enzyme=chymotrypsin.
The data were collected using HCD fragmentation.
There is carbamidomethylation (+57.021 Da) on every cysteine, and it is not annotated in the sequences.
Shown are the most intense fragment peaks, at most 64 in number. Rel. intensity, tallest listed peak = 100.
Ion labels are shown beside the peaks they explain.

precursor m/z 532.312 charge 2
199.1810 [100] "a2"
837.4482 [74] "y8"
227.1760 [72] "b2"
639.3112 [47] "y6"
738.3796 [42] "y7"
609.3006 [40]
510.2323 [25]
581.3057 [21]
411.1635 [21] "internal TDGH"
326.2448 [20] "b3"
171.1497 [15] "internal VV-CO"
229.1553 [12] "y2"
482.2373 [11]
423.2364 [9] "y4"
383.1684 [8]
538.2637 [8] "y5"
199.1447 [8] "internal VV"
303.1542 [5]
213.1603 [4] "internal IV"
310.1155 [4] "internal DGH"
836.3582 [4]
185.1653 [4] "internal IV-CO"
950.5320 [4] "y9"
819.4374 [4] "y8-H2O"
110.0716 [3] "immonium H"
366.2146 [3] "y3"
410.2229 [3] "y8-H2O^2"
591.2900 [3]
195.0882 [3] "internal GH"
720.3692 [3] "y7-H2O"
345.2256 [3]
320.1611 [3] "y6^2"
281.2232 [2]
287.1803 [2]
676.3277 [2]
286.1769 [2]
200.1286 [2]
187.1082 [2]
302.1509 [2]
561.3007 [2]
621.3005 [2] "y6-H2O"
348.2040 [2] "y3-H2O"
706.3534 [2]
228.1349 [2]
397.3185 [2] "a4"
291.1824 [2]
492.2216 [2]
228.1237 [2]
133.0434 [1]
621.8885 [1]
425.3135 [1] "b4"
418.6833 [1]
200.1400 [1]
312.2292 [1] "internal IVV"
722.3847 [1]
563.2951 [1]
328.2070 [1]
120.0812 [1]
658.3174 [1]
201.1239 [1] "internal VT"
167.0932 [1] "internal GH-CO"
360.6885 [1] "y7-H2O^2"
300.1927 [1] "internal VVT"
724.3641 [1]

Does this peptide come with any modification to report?
No reportable modification.

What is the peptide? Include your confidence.
LIVVTDGHPL [confident]

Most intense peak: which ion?
m/z 199.1810 is identified as a2, representing the first 2 residues (LI), charge 1+, minus CO.

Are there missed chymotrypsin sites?
It contains 1, located after L1.